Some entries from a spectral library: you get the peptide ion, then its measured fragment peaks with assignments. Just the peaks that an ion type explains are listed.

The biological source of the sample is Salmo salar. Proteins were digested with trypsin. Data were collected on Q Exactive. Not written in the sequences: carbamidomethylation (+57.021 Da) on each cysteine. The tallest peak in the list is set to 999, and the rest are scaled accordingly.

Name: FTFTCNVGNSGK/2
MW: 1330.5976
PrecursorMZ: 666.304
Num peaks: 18
221.128 999 a2
249.123 497 b2
291.165 290 y3
378.183 137 b3-H2O
405.208 179 y4
445.203 98 y5-NH3
462.229 809 y5
475.196 94 int. TCNV
561.299 342 y6
658.315 118 y7-NH3
675.343 360 y7
818.341 149 y8-NH3
835.370 547 y8
919.394 106 y9-NH3
936.417 507 y9
1065.468 68 y10-H2O
1083.484 259 y10
1184.535 81 y11
Confidence in the match: 0.99

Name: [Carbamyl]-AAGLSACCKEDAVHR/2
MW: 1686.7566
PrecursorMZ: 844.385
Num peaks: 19
175.119 534 y1
186.087 414 b2
243.109 999 b3
258.144 277 int. KE
312.177 372 y2
356.192 196 b4
482.283 776 y4
587.760 113 y9²⁺
597.308 363 y5
666.793 341 y11²⁺
726.349 398 y6
787.356 388 y14²⁺
835.871 209 precursor-NH3²⁺
854.444 340 y7
997.442 813 y8-NH3
1014.483 426 y8
1174.496 610 y9
1245.546 375 y10
1332.575 785 y11
Confidence in the match: 0.90